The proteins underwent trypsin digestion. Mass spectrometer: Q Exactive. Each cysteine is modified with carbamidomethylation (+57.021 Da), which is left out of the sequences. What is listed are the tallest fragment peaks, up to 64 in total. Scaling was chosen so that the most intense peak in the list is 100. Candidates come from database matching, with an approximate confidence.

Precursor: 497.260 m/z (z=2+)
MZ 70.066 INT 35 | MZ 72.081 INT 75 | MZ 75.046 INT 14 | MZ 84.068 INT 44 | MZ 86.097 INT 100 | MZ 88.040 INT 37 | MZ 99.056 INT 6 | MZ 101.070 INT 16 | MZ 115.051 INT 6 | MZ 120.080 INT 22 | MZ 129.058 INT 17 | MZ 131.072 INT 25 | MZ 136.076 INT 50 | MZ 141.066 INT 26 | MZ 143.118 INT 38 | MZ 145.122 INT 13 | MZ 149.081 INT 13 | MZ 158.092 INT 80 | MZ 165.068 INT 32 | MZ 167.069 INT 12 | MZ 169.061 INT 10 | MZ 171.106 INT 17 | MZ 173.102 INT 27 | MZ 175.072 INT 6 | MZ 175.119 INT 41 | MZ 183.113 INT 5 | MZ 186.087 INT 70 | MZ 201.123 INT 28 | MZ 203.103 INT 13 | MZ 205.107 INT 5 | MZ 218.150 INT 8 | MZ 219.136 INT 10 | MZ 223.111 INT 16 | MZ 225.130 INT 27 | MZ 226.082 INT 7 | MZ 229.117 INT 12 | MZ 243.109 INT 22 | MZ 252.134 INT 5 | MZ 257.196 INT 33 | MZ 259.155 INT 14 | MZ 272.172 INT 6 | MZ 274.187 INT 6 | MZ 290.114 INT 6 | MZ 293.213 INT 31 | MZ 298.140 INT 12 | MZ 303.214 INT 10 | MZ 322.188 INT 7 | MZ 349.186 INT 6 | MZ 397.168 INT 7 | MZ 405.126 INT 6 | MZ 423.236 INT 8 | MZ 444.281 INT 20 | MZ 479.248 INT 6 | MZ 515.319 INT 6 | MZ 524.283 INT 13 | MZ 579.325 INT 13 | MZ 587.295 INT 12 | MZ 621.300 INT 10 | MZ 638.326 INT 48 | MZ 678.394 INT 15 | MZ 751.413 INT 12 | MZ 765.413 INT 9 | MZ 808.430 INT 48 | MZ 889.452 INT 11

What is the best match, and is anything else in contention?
{"NAGINTTFR": "very strong, 99%"}

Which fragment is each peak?
L/I immonium = 86.097, F immonium = 120.080, a2 = 158.092, b2-NH3 = 169.061, y1 = 175.119, b2 = 186.087, b3-NH3 = 226.082, b3 = 243.109, y2 = 322.188, y3 = 423.236, y4 = 524.283, y5-NH3 = 621.300, y5 = 638.326, y6 = 751.413, y7 = 808.430

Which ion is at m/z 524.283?
The identity of the m/z 524.283 peak is y4: the last 4 residues (TTFR), charge 1+.

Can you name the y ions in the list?
y1, y2, y3, y4, y5, y6 and y7.

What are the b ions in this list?
b2 and b3.